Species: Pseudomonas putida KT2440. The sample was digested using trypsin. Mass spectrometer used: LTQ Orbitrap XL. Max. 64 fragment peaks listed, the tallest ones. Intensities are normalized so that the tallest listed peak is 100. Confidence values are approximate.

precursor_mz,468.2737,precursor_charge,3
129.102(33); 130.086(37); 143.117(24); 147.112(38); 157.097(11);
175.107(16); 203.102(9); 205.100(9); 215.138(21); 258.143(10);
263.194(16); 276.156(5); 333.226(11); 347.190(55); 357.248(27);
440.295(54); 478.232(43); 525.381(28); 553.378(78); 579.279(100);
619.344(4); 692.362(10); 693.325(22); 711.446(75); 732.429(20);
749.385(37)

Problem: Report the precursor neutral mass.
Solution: Neutral mass: 1401.799 Da; formula: (m/z − 1.00728) × 3.

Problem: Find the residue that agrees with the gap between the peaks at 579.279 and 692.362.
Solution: gap=113.083; residue=leucine or isoleucine (L/I); residue mass=113.084

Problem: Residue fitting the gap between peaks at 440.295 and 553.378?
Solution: Taking the difference yields 113.083, in agreement with leucine or isoleucine (L/I), residue mass 113.084.

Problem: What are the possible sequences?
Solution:
1. LRVALTGLTMAEK (99%)

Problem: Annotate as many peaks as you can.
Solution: 129.10 y_1-H2O, 130.09 y_1-NH3, 147.11 y_1, 215.14 int LT, 258.14 y_2-H2O, 276.16 y_2, 347.19 y_3, 440.30 b_4, 478.23 y_4, 525.38 a_5, 553.38 b_5, 579.28 y_5, 692.36 y_6, 711.45 b_7, 749.39 y_7

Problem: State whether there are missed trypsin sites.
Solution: Missed after R2; count 1.

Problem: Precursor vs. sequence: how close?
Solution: That is an error of -1.5 ppm, since the calculated m/z is 468.2744.